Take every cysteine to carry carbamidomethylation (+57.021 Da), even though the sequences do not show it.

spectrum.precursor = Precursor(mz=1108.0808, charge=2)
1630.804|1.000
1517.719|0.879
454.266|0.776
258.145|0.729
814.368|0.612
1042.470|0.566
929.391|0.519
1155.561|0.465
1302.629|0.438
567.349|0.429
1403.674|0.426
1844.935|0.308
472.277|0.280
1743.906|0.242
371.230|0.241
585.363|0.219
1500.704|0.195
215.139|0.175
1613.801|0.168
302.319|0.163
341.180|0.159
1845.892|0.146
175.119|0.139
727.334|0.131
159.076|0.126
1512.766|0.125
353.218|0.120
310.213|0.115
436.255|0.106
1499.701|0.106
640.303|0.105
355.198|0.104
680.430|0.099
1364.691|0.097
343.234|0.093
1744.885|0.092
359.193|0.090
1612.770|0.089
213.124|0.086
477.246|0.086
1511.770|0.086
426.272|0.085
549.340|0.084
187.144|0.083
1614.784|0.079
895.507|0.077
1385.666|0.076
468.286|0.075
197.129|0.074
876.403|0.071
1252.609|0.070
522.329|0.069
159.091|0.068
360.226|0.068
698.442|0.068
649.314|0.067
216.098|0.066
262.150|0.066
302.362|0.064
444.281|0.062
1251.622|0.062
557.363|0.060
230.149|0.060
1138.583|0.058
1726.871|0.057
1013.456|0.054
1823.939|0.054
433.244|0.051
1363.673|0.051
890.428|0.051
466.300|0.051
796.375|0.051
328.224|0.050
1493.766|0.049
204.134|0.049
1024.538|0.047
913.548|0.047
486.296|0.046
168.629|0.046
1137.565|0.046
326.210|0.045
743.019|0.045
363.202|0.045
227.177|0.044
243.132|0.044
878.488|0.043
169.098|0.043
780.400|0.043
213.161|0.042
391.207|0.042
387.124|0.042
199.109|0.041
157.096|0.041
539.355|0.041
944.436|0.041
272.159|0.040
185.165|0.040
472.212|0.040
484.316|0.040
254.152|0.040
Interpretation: TGVITILNTFILDSSYNTSR
How sure: firm, 99%
Modifications: none
Elemental formula: C98H159N25O33
Monoisotopic mass: 2214.1532 Da
Matched intensity: 74%
Backbone bonds with an ion: 18 of 19
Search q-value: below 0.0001
Observed mass: 2214.147 Da
Residues whose order the peaks leave open: T1-G2
What each peak is:
| m/z | ion |
|---|---|
| 157.10 | internal GV |
| 159.08 | b2 |
| 175.12 | y1 |
| 185.17 | internal VI-CO |
| 187.14 | internal IT-CO |
| 197.13 | internal IT-H2O |
| 213.16 | internal VI |
| 215.14 | internal IT |
| 216.10 | internal NT |
| 227.18 | internal IL |
| 230.15 | a3 |
| 258.15 | b3 |
| 262.15 | y2 |
| 310.21 | internal ITI-H2O |
| 328.22 | internal ITI |
| 343.23 | a4 |
| 353.22 | b4-H2O |
| 363.20 | y3 |
| 371.23 | b4 |
| 444.28 | a5 |
| 454.27 | b5-H2O |
| 472.28 | b5 |
| 477.25 | y4 |
| 557.36 | a6 |
| 567.35 | b6-H2O |
| 585.36 | b6 |
| 640.30 | y5 |
| 680.43 | b7-H2O |
| 698.44 | b7 |
| 727.33 | y6 |
| 814.37 | y7 |
| 929.39 | y8 |
| 1042.47 | y9 |
| 1137.57 | y10-H2O |
| 1155.56 | y10 |
| 1302.63 | y11 |
| 1385.67 | y12-H2O |
| 1403.67 | y12 |
| 1499.70 | y13-H2O |
| 1500.70 | y13-NH3 |
| 1517.72 | y13 |
| 1630.80 | y14 |
| 1726.87 | y15-NH3 |
| 1743.91 | y15 |
| 1844.94 | y16 |

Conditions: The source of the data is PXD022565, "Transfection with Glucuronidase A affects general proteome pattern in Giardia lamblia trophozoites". Taxonomy: Giardia duodenalis assemblage B. Sample details: strain: WBC6; material: trophozoites; genotype: wild type (untransfected); medium: modified TYI-S-33. Cleavage enzyme: trypsin. MS/MS on Q Exactive HF, fragmentation by HCD.